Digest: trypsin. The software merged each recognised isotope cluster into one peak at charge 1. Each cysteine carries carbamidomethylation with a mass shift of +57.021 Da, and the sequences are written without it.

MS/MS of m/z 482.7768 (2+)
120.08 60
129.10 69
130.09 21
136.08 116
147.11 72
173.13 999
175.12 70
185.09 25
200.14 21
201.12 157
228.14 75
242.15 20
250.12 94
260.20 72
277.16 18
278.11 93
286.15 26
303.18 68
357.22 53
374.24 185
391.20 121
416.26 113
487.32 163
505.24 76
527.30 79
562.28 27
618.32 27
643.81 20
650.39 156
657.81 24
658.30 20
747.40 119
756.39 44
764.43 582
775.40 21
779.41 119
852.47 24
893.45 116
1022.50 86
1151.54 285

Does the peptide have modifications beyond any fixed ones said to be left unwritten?
No, none to report.

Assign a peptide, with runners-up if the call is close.
SLNYINLK
Estimated confidence: 99%

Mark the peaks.
147.11,y1
260.20,y2
374.24,y3
487.32,y4
650.39,y5
764.43,y6
201.12,b2
129.10,y1-H2O
130.09,y1-NH3
357.22,y3-NH3
747.40,y6-NH3
173.13,a2
200.14,internal LN-CO
228.14,internal LN
250.12,internal NY-CO
278.11,internal NY
391.20,internal LNY
505.24,internal NYIN
136.08,imm(Y)

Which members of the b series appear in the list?
b2.